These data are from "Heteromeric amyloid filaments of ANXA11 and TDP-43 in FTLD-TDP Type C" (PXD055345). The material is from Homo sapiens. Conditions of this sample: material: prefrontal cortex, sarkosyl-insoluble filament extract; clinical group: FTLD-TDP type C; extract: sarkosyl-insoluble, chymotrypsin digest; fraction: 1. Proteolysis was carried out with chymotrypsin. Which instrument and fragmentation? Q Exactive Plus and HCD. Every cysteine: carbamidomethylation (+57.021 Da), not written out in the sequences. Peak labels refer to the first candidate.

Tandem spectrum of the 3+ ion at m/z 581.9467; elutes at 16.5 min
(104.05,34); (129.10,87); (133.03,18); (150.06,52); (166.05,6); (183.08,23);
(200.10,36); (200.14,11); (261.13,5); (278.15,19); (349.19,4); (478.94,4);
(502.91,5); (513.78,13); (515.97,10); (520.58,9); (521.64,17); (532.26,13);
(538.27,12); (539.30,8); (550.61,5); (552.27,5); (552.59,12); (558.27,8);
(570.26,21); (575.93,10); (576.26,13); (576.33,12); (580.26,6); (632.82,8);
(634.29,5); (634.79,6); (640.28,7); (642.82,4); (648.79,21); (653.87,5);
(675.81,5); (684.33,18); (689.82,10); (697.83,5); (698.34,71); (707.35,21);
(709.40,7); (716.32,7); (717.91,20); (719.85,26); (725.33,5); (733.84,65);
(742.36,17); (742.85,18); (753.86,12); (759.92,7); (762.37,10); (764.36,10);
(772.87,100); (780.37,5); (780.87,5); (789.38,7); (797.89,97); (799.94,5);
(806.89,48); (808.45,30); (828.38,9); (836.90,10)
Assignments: 150.06 is y1, 278.15 is y2, 349.19 is y3, 513.78 is y8(2+), 642.82 is y10(2+), 707.35 is y11(2+), 772.87 is y12(2+), 836.90 is y13(2+), 558.27 is y13(3+), 200.10 is b2, 580.26 is b9(2+), 648.79 is b10(2+), 733.84 is b12(2+), 797.89 is b13(2+), 261.13 is y2-17, 764.36 is y12-17(2+), 828.38 is y13-17(2+), 183.08 is b2-17, 640.28 is b10-17(2+), 689.82 is b11-17(2+), 725.33 is b12-17(2+), 789.38 is b13-17(2+), 200.14 is internal AK, 104.05 is imm(M)
Shortlist: {"AQMEEERREHVAKM": 0.99}
Mods: none
Matched intensity: 49%
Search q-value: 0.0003
From protein: Septin-7 (SEPTIN7, Q16181)
Location: 337-350
Neutral mass: 1742.818 Da
Termini: one end was not made by the enzyme
Residues the ladder does not order: R7-E9